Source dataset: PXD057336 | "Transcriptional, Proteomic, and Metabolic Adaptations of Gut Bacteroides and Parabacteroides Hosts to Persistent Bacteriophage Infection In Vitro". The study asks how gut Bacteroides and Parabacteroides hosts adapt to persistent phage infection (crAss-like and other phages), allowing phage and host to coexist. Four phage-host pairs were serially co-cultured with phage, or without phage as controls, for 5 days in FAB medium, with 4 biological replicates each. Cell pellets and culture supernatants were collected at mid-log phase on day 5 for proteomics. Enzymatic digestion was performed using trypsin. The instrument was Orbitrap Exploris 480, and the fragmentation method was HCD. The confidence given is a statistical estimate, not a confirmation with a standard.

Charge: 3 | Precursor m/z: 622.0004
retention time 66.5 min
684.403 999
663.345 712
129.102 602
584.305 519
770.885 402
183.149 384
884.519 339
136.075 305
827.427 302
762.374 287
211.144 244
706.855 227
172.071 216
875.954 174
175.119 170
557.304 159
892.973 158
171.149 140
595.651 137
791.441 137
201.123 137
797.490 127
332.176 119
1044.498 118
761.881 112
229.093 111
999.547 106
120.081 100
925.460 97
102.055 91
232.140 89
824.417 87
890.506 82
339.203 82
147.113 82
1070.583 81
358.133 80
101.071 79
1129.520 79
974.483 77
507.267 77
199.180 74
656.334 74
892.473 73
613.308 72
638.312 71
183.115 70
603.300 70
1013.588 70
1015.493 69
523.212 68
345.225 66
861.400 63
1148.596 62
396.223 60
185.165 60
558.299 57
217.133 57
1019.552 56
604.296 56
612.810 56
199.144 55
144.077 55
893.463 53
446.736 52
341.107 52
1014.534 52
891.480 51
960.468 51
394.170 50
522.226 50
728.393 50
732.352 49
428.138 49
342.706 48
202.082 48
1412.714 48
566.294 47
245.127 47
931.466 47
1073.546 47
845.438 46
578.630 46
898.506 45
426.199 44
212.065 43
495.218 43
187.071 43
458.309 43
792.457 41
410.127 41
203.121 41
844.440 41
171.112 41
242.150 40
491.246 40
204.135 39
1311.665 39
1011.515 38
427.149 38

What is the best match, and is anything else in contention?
{"LPIQTYEEVKPYVER": "99%"}

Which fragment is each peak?
175.119: y1; 566.294: y4; 663.345: y5; 332.176: y5(2+); 791.441: y6; 396.223: y6(2+); 890.506: y7; 1019.552: y8; 1148.596: y9; 1311.665: y10; 656.334: y10(2+); 1412.714: y11; 706.855: y11(2+); 770.885: y12(2+); 827.427: y13(2+); 875.954: y14(2+); 584.305: y14(3+); 211.144: b2; 845.438: b7; 974.483: b8; 1073.546: b9; 761.881: y12-18(2+); 762.374: y12-17(2+); 183.149: a2; 339.203: internal PIQ; 732.352: internal PIQTYE; 101.071: immonium Q; 102.055: immonium E; 136.075: immonium Y
Probably mixed in: NGGESLPEIIGR, charge 2, m/z 621.33; its peaks: 172.071: b2; 229.093: b3; 232.140: y2; 345.225: y3; 358.133: b4; 458.309: y4; 684.403: y6; 797.490: y7; 884.519: y8; 1070.583: y10